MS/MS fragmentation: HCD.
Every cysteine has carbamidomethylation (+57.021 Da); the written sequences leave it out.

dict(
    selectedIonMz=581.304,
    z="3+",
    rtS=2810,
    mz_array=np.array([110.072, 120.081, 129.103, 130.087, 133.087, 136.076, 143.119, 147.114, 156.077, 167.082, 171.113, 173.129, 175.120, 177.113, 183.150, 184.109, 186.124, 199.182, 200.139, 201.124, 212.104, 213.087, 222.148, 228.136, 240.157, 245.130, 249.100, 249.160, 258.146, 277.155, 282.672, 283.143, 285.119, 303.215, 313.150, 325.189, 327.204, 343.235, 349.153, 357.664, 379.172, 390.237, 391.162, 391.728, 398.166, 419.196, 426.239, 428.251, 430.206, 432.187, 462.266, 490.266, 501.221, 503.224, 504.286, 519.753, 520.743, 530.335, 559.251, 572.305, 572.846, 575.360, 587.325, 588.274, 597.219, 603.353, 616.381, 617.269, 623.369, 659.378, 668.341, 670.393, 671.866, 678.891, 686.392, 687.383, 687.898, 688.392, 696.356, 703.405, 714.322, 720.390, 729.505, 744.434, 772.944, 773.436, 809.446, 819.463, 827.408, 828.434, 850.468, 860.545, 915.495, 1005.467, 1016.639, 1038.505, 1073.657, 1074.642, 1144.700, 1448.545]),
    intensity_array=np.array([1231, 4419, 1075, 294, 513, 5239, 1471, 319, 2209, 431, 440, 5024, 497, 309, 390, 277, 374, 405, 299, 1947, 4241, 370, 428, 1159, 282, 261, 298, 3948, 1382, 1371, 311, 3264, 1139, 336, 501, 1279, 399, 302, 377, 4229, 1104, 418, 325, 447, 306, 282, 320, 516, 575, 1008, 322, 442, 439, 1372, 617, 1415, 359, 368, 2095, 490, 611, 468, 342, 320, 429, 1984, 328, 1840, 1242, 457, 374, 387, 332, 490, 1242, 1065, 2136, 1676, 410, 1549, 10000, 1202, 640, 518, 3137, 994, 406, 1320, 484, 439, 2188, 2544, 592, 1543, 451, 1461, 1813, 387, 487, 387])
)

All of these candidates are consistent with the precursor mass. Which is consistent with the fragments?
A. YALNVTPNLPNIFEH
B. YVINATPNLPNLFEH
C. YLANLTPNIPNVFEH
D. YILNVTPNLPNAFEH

D

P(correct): 99%
Identified fragments:
714.322	y6
136.076	imm(Y)
173.129	internal VT-CO
120.081	imm(F)
212.104	internal PN
357.664	y6^2
249.160	a2
283.143	internal PNA
156.077	y1
559.251	internal PNAFE
603.353	b5
201.124	internal VT
617.269	y5
1038.505	y9
519.753	y9^2
503.224	y4
277.155	b2
325.189	internal PNL
686.392	b6-H2O
110.072	imm(H)
228.136	internal LN
285.119	y2
687.383	b6-NH3
432.187	y3
504.286	b4
915.495	b8
430.206	internal PNAF
428.251	internal LNVT
313.150	internal TPN
827.408	y7
575.360	a5
390.237	b3
327.204	internal LNV
349.153	y6-NH3^2
426.239	internal TPNL
200.139	internal LN-CO
184.109	internal PN-CO